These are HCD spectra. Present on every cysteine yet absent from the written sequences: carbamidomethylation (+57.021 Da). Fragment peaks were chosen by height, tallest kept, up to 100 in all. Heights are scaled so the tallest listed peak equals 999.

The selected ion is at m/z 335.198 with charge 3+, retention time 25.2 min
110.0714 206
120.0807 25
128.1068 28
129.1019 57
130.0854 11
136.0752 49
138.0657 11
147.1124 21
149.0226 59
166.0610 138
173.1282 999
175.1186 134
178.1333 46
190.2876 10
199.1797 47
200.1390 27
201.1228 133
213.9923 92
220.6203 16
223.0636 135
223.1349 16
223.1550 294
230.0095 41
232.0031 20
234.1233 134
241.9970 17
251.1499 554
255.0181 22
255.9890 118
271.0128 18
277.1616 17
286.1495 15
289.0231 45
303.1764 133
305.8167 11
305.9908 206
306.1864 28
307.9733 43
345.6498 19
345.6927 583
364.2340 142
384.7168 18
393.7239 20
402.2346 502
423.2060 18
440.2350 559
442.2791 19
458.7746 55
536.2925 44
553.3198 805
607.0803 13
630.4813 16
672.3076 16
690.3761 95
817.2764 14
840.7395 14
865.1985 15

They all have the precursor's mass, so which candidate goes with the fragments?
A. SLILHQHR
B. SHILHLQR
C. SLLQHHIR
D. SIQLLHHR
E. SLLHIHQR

E: SLLHIHQR. Series b and y, matched ions: 8 for A, 5 for B, 6 for C, 4 for D and 11 for E.

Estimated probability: 0.99
Peak annotations:
ion	m/z
y1	175.12
y2	303.18
y3	440.24
y3++	220.62
y4	553.32
y4++	277.16
y5	690.38
y5++	345.69
y6++	402.23
y7++	458.77
y7+++	306.19
b2	201.12
y2-NH3	286.15
y3-NH3	423.21
y4-NH3	536.29
y6-NH3++	393.72
a2	173.13
internal LH-CO	223.16
internal LH	251.15
internal LLH	364.23
imm H	110.07